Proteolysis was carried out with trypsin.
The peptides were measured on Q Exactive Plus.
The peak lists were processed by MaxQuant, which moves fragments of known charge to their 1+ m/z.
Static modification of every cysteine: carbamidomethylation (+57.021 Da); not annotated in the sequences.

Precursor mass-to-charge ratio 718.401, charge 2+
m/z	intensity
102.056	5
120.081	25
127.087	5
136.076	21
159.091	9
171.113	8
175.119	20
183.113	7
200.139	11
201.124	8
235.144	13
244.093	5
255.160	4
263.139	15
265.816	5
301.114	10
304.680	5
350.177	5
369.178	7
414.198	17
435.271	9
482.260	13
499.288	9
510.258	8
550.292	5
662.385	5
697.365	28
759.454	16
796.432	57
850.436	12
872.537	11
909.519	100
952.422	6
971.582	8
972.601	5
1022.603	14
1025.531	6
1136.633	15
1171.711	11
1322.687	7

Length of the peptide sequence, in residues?
Number of residues: 12.

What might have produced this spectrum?
IGENIIVFDFIR (secure)

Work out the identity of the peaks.
909.519	y7
796.432	y6
697.365	y5
120.081	imm. F
175.119	y1
414.198	b4
1136.633	y9
1022.603	y8
301.114	internal GEN
435.271	y3
510.258	b5-17
171.113	b2
102.056	imm. E
550.292	y4
244.093	internal EN